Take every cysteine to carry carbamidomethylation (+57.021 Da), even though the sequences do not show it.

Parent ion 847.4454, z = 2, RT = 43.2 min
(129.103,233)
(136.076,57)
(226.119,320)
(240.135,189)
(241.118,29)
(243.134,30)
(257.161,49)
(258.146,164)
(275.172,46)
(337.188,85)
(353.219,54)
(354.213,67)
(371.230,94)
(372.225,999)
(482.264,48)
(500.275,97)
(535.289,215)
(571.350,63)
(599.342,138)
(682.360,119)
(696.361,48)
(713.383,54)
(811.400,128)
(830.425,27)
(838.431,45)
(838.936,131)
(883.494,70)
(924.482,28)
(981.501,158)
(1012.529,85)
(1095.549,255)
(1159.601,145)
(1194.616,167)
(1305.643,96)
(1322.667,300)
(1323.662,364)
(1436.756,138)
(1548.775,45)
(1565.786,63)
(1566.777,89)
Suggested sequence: KELEVNGIEFYPQK [99%]
Modified residues: none | Molecular formula: C78H120N18O24 | Calculated mass: 1692.8723 Da | Protein: Neuronal-specific septin-3 (SEPTIN3, Q9UH03) | Location: 226-239 | Protein's organism: Homo sapiens | Precursor neutral mass: 1692.876 Da | Order not fixed by the main ion series: Q13-K14
Annotated peaks:
- 129.103: y1-H2O
- 136.076: immonium Y
- 226.119: internal-PQ
- 240.135: b2-H2O
- 241.118: b2-NH3
- 243.134: internal-EL
- 257.161: y2-H2O
- 258.146: b2
- 275.172: y2
- 353.219: b3-H2O
- 354.213: y3-H2O
- 371.230: b3
- 372.225: y3
- 482.264: b4-H2O
- 500.275: b4
- 535.289: y4
- 571.350: a5
- 599.342: b5
- 682.360: y5
- 696.361: b6-NH3
- 713.383: b6
- 811.400: y6
- 838.431: p-H2O(2+)
- 838.936: p-NH3(2+)
- 883.494: b8
- 924.482: y7
- 981.501: y8
- 1012.529: b9
- 1095.549: y9
- 1159.601: b10
- 1194.616: y10
- 1305.643: b11-NH3
- 1322.667: b11
- 1323.662: y11
- 1436.756: y12
- 1548.775: y13-NH3
- 1565.786: y13
- 1566.777: y13 M+1

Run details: Origin (species): Homo sapiens. For digestion, trypsin was used. Precursors were fragmented using HCD.